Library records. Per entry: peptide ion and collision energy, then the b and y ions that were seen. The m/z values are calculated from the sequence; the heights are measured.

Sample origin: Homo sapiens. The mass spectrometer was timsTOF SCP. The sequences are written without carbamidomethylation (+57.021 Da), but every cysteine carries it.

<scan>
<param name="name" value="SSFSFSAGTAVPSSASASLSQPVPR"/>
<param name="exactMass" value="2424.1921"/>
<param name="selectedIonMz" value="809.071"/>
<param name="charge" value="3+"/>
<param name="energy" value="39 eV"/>
<mass_to_charge>272.172 468.293 596.352 643.272 683.383 771.331 796.468 872.378 954.537</mass_to_charge>
<rel>599 899 244 377 999 433 833 300 322</rel>
<label>"y2" "y4" "y5" "b6" "y6" "b8" "y7" "b9" "y9"</label>
</scan>

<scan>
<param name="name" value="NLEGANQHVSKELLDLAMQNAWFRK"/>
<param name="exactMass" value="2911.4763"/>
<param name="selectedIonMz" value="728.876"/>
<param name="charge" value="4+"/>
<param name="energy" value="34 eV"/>
<mass_to_charge>228.134 303.214 357.177 450.282 485.235 540.774 632.835 636.362 654.321 690.348 707.399 710.863 727.337 746.890 803.432 821.442 824.918 864.396 881.460 949.500 963.464 1025.051 1046.528 1080.541 1151.578 1264.662</mass_to_charge>
<rel>573 639 553 453 366 253 453 500 220 280 599 140 433 300 206 613 413 266 406 999 127 60 120 286 360 133</rel>
<label>"b2" "y2" "b3" "y3" "b5" "y8^2" "y10^2" "y4" "b12^2" "y11^2" "y5" "b13^2" "b7" "y12^2" "y13^2" "y6" "b15^2" "b8" "b16^2" "y7" "b9" "y17^2" "b19^2" "y8" "y9" "y10"</label>
</scan>

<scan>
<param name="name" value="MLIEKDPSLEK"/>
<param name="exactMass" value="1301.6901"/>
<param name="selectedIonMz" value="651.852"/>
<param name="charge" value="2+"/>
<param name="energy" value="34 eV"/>
<mass_to_charge>245.132 276.155 358.216 389.239 476.271 487.258 573.324 615.353 688.351 730.380 816.446 914.465 945.489 1058.573</mass_to_charge>
<rel>765 730 145 427 234 234 999 827 145 165 317 145 186 379</rel>
<label>"b2" "y2" "b3" "y3" "y4" "b4" "y5" "b5" "y6" "b6" "y7" "b8" "y8" "y9"</label>
</scan>

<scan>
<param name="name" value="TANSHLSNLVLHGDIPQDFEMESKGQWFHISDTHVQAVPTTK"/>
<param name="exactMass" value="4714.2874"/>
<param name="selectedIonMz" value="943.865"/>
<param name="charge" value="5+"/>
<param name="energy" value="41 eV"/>
<mass_to_charge>248.160 287.135 374.167 446.261 541.304 616.366 624.310 642.333 672.855 730.368 744.425 786.910 933.979</mass_to_charge>
<rel>835 392 670 797 898 443 619 531 835 923 771 632 999</rel>
<label>"y2" "b3" "b4" "y4" "y10^2" "y6" "b6" "y12^2" "b13^2" "b14^2" "y7" "b15^2" "y16^2"</label>
</scan>

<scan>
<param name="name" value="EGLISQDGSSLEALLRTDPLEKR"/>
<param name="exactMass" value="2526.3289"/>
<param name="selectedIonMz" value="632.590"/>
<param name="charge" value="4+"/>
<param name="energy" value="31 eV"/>
<mass_to_charge>300.155 303.214 321.700 413.239 432.257 500.271 545.341 564.330 620.872 642.393 656.391 720.912 743.357 757.420 777.454 800.378 820.970 864.486 887.411 892.997 950.510</mass_to_charge>
<rel>403 223 999 150 475 385 470 331 536 512 144 650 626 126 187 229 337 223 54 289 445</rel>
<label>"b3" "y2" "y5^2" "b4" "y3" "b5" "y4" "y9^2" "y10^2" "y5" "y11^2" "y12^2" "b7" "y6" "y13^2" "b8" "y14^2" "y15^2" "b9" "y16^2" "y17^2"</label>
</scan>

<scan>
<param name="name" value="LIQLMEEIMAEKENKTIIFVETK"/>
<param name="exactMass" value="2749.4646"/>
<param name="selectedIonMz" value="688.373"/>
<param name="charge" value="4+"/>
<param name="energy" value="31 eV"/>
<mass_to_charge>248.160 355.234 377.203 468.318 476.271 539.829 599.359 623.340 728.401 736.424 849.508 857.444 947.521 950.556 970.528 1012.043</mass_to_charge>
<rel>999 929 267 825 964 941 511 720 430 593 139 616 534 534 116 720</rel>
<label>"y2" "b3" "y3" "b4" "y4" "y9^2" "b5" "y5" "b6" "y6" "y7" "b7" "y16^2" "y8" "b8" "y17^2"</label>
</scan>

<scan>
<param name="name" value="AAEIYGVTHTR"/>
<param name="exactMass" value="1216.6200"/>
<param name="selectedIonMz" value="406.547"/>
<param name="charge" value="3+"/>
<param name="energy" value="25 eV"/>
<mass_to_charge>272.124 276.167 413.226 514.273 538.280 613.342 670.363 833.426</mass_to_charge>
<rel>657 466 390 257 685 390 999 809</rel>
<label>"b3" "y2" "y3" "y4" "y9^2" "y5" "y6" "y7"</label>
</scan>

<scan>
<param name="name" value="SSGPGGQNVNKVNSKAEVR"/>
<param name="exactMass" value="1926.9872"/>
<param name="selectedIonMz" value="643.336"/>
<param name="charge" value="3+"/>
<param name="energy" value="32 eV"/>
<mass_to_charge>274.187 403.230 451.756 474.267 571.247 602.362 622.359 679.381 689.394 743.410 771.921 784.358 800.432 803.437 848.958 877.445 877.469 920.985</mass_to_charge>
<rel>988 760 556 601 999 556 988 601 443 726 636 636 760 114 749 783 783 272</rel>
<label>"y2" "y3" "y8^2" "y4" "b7" "y5" "y11^2" "y12^2" "y6" "y13^2" "y14^2" "b9" "y15^2" "y7" "y16^2" "b18^2" "y17^2" "y18^2"</label>
</scan>

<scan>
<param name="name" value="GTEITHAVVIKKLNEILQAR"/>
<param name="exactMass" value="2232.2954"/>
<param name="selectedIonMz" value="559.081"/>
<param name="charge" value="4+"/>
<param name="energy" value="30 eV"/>
<mass_to_charge>374.215 422.238 487.299 542.827 575.335 600.383 606.875 639.310 663.417 695.924 710.347 712.951 729.425 762.485 798.004 809.415 843.468 866.533 874.009 917.057 956.552 1084.647</mass_to_charge>
<rel>803 223 999 500 428 205 508 446 758 901 312 268 446 437 687 446 357 455 437 384 178 205</rel>
<label>"y3" "y7^2" "y4" "y9^2" "b11^2" "y5" "y10^2" "b6" "y11^2" "b13^2" "b7" "y12^2" "y6" "y13^2" "y14^2" "b8" "y7" "y15^2" "b16^2" "y16^2" "y8" "y9"</label>
</scan>

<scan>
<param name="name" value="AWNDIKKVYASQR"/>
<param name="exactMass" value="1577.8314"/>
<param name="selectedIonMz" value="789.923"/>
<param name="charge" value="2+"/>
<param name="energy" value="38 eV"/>
<mass_to_charge>390.210 461.247 487.194 624.310 851.473 856.468 979.568 1118.599</mass_to_charge>
<rel>358 999 358 631 358 536 526 252</rel>
<label>"y3" "y4" "b4" "y5" "y7" "b7" "y8" "b9"</label>
</scan>

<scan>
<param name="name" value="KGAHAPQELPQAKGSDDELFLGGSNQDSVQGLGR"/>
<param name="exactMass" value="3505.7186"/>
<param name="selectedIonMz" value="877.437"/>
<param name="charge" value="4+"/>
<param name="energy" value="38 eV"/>
<mass_to_charge>232.140 394.220 402.246 416.220 465.257 466.751 530.305 562.310 579.307 614.825 629.373 637.808 678.873 690.368 694.350 716.405 808.413 819.411 831.432 930.448 932.495 959.490 986.990 1029.548 1060.524 1073.533 1117.066 1160.565 1217.587 1274.608 1274.625</mass_to_charge>
<rel>494 737 999 313 383 626 838 555 848 636 949 626 545 91 464 232 616 91 747 414 323 212 454 293 575 333 757 222 212 596 353</rel>
<label>"y2" "b4" "y4" "y8^2" "b5" "b9^2" "y5" "b6" "b11^2" "b12^2" "y6" "y13^2" "b13^2" "b7" "y14^2" "y7" "b16^2" "b8" "y8" "b18^2" "b9" "y9" "b19^2" "b10" "b20^2" "y10" "b21^2" "y11" "y12" "y13" "b25^2"</label>
</scan>